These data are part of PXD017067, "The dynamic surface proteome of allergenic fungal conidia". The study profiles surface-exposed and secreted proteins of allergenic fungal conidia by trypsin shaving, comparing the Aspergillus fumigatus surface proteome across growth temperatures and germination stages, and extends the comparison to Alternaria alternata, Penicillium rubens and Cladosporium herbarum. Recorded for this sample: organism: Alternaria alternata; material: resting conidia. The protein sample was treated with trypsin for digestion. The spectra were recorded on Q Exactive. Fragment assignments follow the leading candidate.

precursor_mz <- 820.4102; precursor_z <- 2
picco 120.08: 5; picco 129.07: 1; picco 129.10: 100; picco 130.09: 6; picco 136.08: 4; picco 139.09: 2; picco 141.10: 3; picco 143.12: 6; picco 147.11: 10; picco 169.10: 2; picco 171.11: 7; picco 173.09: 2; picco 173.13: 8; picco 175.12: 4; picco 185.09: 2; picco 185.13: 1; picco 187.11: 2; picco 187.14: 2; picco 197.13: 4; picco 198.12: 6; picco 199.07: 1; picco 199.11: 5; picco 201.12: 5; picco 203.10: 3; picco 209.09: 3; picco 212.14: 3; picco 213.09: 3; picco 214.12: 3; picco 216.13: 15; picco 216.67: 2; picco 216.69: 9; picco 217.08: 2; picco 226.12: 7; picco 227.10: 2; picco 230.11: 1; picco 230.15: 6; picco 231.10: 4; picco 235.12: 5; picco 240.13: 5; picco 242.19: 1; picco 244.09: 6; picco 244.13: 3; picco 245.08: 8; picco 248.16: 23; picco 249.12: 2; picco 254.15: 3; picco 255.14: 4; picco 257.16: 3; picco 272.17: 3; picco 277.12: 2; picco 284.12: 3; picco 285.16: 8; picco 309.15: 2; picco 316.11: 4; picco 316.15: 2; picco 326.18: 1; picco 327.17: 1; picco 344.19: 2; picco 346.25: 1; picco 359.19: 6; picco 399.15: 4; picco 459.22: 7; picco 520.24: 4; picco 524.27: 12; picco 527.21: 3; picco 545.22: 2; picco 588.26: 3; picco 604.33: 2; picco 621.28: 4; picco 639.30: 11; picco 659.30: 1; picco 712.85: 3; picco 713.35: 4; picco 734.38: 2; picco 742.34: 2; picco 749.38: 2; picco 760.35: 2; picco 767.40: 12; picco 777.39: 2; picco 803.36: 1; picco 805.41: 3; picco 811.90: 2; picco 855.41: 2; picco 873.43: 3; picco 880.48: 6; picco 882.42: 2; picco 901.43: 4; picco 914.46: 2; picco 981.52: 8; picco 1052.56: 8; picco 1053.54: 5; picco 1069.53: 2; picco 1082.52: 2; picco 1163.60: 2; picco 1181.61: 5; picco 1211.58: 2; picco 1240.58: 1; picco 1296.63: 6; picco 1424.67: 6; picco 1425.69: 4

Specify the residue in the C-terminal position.
Lysine (K)

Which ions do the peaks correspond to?
120.08 is imm F; 129.10 is y1-H2O; 130.09 is y1-NH3; 147.11 is y1; 198.12 is b2-H2O; 199.11 is b2-NH3; 216.13 is b2; 230.15 is y2-H2O; 244.09 is int(GAD); 248.16 is y2; 255.14 is b3-H2O; 257.16 is int(KGA); 316.11 is int(ADE); 327.17 is b4-NH3; 344.19 is b4; 359.19 is y3-H2O; 459.22 is b5; 520.24 is int(KDFE); 524.27 is y4; 588.26 is b6; 621.28 is y5-H2O; 639.30 is y5; 659.30 is b7; 712.85 is y13 2+; 713.35 is y13 2+ isotope; 742.34 is b8-H2O; 749.38 is y6-H2O; 760.35 is b8; 767.40 is y6; 811.90 is p-NH3 2+; 855.41 is b9-H2O; 873.43 is b9; 880.48 is y7; 981.52 is y8; 1052.56 is y9; 1163.60 is y10-H2O; 1181.61 is y10; 1296.63 is y11

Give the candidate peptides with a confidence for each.
SKGADEATIKDFETK (confidence 0.99)